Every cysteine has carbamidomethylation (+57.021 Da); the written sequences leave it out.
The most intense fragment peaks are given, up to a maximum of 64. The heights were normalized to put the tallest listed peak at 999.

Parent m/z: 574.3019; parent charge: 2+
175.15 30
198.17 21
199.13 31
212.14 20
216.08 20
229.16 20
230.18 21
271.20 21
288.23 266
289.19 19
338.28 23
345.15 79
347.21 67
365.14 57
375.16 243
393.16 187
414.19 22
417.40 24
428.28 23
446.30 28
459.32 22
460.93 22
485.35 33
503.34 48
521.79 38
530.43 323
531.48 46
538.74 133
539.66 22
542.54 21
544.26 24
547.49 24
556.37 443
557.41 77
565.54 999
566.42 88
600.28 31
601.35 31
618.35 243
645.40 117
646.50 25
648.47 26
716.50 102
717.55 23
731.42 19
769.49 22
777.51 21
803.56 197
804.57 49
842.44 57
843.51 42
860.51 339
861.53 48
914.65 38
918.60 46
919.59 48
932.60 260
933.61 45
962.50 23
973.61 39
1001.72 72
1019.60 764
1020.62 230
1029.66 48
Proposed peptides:
#1 KSESADLELR [0.99]
Modifications: none; Formula: C47H82N14O19; Monoisotopic mass: 1146.5881 Da; Precursor mass error: +1.0 ppm; Matched intensity: 68%; Bond coverage: 9 of 9; Protein: Uncharacterized isomerase YfhB (yfhB, O31570); Species: Bacillus subtilis; Precursor neutral mass: 1146.589 Da
Identified fragments: [(175.15, "y1"), (198.17, "b2-H2O"), (199.13, "b2-NH3"), (271.20, "y2-NH3"), (288.23, "y2"), (414.19, "b4-H2O"), (417.40, "y3"), (485.35, "b5-H2O"), (503.34, "b5"), (530.43, "y4"), (531.48, "y4 isotope"), (565.54, "precursor-H2O++"), (600.28, "b6-H2O"), (601.35, "b6-NH3"), (618.35, "b6"), (645.40, "y5"), (646.50, "y5 isotope"), (716.50, "y6"), (717.55, "y6 isotope"), (731.42, "b7"), (803.56, "y7"), (804.57, "y7 isotope"), (842.44, "b8-H2O"), (860.51, "b8"), (861.53, "b8 isotope"), (932.60, "y8"), (933.61, "y8 isotope"), (973.61, "b9"), (1019.60, "y9"), (1020.62, "y9 isotope")]

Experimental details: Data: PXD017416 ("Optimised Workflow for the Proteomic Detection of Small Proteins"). Sample: Bacillus subtilis subsp. subtilis str. 168. The sample: strain: 168 trp+; material: cells; extract: trypsin digest; method: LTQ Orbitrap Elite, CID. Protease: trypsin. MS/MS fragmentation: CID. MS2 resolution: low (0.5 m/z tolerance).